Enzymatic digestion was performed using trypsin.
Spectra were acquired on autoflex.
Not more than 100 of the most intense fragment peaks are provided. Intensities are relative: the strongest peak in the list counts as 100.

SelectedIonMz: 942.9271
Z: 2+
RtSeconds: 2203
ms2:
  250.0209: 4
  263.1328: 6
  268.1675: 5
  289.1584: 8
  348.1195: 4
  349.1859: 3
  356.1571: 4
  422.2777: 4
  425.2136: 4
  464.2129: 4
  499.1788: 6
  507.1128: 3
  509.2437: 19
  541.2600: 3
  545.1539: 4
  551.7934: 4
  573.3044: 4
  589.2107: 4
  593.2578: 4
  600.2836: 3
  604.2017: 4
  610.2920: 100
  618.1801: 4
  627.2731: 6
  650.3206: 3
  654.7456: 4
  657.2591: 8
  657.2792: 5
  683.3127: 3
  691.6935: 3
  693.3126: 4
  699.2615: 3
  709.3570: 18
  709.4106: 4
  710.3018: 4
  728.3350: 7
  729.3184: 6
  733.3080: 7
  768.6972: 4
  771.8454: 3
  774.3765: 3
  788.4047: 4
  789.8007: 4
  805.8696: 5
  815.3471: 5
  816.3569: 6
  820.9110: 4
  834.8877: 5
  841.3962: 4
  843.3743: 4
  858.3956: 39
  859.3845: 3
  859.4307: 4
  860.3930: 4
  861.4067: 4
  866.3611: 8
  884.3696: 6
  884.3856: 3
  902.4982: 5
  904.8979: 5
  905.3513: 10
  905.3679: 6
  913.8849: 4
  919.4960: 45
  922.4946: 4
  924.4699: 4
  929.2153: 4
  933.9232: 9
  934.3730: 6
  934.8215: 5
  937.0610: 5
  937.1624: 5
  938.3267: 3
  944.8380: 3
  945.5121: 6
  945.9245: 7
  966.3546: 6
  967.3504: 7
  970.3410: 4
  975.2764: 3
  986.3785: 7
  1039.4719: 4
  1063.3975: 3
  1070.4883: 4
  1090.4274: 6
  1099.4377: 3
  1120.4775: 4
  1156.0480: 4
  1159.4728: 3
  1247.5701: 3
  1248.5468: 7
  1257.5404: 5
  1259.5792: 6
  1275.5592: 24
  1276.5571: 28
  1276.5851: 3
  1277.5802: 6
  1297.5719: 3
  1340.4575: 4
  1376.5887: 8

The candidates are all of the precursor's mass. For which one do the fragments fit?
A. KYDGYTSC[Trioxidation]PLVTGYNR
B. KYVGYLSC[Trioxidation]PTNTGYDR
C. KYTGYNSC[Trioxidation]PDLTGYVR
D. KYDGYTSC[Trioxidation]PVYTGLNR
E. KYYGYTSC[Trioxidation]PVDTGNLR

A, KYDGYTSC[Trioxidation]PLVTGYNR. The counts of b and y ions that match are 14 for A, 0 for B, 0 for C, 9 for D and 0 for E.

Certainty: very likely, 90%
Fragment ions: 289.1584 y2, 464.2129 b4, 499.1788 internal YDGY, 509.2437 y4, 593.2578 y5-NH3, 610.2920 y5, 627.2731 b5, 709.3570 y6, 710.3018 b6-H2O, 728.3350 b6, 815.3471 b7, 919.4960 y8, 933.9232 precursor-H2O^2, 966.3546 b8, 967.3504 b8 13C, 1063.3975 b9, 1070.4883 y9, 1159.4728 b10-NH3, 1257.5404 b11-H2O, 1275.5592 b11, 1276.5571 b11 13C, 1376.5887 b12